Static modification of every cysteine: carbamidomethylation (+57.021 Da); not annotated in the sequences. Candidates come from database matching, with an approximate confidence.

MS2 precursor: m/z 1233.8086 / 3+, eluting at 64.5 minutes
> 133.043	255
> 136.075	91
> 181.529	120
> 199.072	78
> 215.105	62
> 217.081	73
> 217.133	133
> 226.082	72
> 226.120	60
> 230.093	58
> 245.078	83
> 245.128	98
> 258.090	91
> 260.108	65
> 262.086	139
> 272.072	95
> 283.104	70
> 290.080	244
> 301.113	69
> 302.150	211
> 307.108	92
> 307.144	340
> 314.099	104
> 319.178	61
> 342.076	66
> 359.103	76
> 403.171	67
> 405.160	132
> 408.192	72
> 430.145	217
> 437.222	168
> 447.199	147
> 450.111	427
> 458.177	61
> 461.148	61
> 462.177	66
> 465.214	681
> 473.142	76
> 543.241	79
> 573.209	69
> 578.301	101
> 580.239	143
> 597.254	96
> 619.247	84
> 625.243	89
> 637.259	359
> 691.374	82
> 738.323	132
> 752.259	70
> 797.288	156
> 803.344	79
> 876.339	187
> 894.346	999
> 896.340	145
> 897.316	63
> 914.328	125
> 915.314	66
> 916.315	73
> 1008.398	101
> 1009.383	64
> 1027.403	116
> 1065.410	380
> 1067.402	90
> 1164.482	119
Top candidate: CECPFGYILEGNECVDTDECSVGNPCGN(+0.98)GTCK (0.90)
Modified residues: deamidation on N28
Monoisotopic mass: 3698.4034 Da
Precursor error: +0.2 ppm
Bonds covered: 14 of 31
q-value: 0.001
Order not shown by the fragments: C1-E2, P4-Y7, L9-S21, C31-K32
Assignments: 894.346 (y8+), 465.214 (y4+), 450.111 (b3+), 1065.410 (y10+), 637.259 (y6+), 307.144 (y2+), 133.043 (a1+), 290.080 (b2+), 302.150 (internal PFG), 876.339 (y8-H2O+), 797.288 (y7+), 447.199 (y4-H2O+), 580.239 (y5+), 262.086 (a2+), 217.133 (internal PF-CO), 405.160 (internal CPF), 914.328 (b7+), 1164.482 (y11+), 1027.403 (b8+), 1008.398 (y9+), 578.301 (internal PFGYI), 245.128 (internal PF), 272.072 (b2-H2O+), 136.075 (immonium Y), 258.090 (internal CP), 619.247 (y6-H2O+), 245.078 (internal DE), 199.072 (internal DT-H2O), 217.081 (internal DT), 408.192 (y3+), 283.104 (internal EGN-H2O), 301.113 (internal EGN), 260.108 (internal CV), 1009.383 (b8-H2O+), 215.105 (internal VD), 461.148 (internal GNEC)

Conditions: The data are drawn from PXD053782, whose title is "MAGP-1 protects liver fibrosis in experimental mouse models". The specimen is from Mus musculus. Sample conditions: material: liver extracellular matrix scaffold; genotype: wild type (Mfap2+/+ littermate); treatment: carbon tetrachloride (CCl4) injection; time: 8 weeks of CCl4; extract: decellularized insoluble matrix, in-solution digest. Protease: trypsin. MS2 spectra: HCD, acquired on LTQ Orbitrap Elite.